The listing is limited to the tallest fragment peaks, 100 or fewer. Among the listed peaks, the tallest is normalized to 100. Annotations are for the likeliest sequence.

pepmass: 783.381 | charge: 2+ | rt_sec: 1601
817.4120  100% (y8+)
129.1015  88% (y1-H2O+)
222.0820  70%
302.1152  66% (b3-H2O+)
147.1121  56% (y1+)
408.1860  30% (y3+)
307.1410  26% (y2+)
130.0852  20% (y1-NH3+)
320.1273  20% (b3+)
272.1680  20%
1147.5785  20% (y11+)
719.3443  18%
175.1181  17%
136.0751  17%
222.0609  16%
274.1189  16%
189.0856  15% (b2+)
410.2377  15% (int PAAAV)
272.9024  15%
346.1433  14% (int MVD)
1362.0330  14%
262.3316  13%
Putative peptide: TSMVDSKPAAAVTC(+57.02)K - confident
Formula: C64H112N18O23S2; Cleavages seen: 7 of 14; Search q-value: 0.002; Source protein: Biorientation of chromosomes in cell division protein 1-like 1 (Bod1l, E9Q6J5); Protein positions: 1163-1177; Taxon: Mus musculus; Neutral mass: 1564.747 Da

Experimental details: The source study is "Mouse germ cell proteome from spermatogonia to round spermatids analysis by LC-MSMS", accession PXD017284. Biological source: Mus musculus. Conditions of this sample: material: male germ cells; fraction: fraction 2. The protease used was trypsin. The fragmentation method was HCD, and the measurements were made on Q Exactive HF.